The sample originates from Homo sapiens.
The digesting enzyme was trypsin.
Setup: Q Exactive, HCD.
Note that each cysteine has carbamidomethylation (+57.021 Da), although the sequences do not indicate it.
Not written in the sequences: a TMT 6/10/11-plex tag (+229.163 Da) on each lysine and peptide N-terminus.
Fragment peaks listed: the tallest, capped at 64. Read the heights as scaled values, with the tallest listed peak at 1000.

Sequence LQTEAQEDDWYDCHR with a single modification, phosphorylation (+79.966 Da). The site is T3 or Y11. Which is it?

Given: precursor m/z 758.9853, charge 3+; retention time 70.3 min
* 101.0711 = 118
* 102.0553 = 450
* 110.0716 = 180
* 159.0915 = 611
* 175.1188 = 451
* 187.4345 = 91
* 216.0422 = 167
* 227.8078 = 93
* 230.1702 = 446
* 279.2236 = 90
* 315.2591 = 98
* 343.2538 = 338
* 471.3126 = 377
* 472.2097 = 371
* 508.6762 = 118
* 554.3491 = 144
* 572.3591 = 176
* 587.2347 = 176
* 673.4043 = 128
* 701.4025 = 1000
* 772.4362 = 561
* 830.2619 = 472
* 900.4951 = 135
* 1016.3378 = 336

The site of modification is Y11; the peptide is LQTEAQEDDWY[Phospho]DCHR. Looking at b4 at 701.4025, b5 at 772.4362 and y5 at 830.2619, the match is with Y11, not with T3.

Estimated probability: 99%
Fragment ions: 101.0711 immonium Q | 102.0553 immonium E | 110.0716 immonium H | 159.0915 immonium W | 175.1188 y1 | 216.0422 immonium Y(ph) | 230.1702 whole tag | 315.2591 a1 | 343.2538 b1 | 471.3126 b2 | 472.2097 y3 | 508.6762 y6^2 | 554.3491 b3-H2O | 572.3591 b3 | 587.2347 y4 | 673.4043 a4 | 701.4025 b4 | 772.4362 b5 | 830.2619 y5 | 900.4951 b6 | 1016.3378 y6